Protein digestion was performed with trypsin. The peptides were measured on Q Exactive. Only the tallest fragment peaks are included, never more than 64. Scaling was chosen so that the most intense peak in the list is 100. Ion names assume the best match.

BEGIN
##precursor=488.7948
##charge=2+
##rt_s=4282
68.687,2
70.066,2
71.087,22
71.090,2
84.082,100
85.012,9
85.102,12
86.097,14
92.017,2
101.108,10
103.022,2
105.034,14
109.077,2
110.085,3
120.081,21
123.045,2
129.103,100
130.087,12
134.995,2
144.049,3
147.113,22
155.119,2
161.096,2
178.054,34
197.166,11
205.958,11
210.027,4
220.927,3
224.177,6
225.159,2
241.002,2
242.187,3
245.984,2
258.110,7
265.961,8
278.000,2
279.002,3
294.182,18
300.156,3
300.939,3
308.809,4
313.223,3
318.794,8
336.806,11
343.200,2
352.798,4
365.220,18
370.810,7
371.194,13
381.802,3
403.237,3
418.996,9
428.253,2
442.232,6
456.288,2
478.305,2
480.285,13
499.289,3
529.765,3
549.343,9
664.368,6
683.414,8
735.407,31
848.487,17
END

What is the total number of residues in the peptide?
Residue count: 9.

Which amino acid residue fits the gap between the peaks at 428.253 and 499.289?
The observed gap, 71.036, agrees with the residue mass of alanine (A), 71.037.

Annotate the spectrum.
imm K-NH3 = 84.08, imm L/I = 86.10, a1 = 101.11, imm F = 120.08, y1-H2O = 129.10, y1-NH3 = 130.09, y1 = 147.11, b2-H2O = 224.18, b2-NH3 = 225.16, b2 = 242.19, internal ADA = 258.11, y2 = 294.18, internal LAD = 300.16, b3 = 313.22, y3 = 365.22, internal LADA = 371.19, internal AIAF = 403.24, b4 = 428.25, y4 = 478.31, prec-NH3++ = 480.29, b5 = 499.29, y5 = 549.34, y6 = 664.37, b7 = 683.41, y7 = 735.41, y8 = 848.49

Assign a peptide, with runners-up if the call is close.
1. KLADAIAFK 0.99

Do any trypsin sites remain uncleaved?
Yes; the enzyme missed 1, after K1.

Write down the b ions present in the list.
b2, b3, b4, b5 and b7.

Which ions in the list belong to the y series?
y1, y2, y3, y4, y5, y6, y7 and y8.

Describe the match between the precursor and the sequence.
m/z (calc) = 488.7949; error = -0.3 ppm.